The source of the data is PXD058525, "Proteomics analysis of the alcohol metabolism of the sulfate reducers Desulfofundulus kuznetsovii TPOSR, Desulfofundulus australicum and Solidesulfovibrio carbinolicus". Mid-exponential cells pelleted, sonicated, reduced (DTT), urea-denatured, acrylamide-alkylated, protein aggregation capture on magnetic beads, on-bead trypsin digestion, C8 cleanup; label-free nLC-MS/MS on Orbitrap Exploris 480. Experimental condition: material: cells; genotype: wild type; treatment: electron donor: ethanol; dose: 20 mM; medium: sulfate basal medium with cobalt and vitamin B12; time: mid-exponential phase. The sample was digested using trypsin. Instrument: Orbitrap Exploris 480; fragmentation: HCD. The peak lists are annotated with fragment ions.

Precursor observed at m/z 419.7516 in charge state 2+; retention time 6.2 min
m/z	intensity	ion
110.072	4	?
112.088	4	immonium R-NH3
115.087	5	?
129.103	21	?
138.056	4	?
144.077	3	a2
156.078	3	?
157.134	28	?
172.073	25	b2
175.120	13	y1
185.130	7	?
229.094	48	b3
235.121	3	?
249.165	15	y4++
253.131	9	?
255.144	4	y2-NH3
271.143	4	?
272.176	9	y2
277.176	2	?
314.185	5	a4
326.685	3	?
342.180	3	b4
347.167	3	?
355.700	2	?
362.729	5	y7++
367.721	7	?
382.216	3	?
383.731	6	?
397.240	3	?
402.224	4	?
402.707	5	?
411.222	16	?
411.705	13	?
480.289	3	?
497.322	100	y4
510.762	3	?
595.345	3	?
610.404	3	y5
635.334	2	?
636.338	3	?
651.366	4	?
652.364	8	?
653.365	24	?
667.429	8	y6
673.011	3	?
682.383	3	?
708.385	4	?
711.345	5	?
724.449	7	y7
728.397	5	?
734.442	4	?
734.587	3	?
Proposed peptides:
1) NGGIPKPR	99%
Elemental formula: C36H63N13O10
Precursor mass error: +7.8 ppm
Source protein: Protease HtpX homolog (htpX, A0A4P6HRL3)
Position in protein: 80-87
Order not shown by the fragments: P5-K6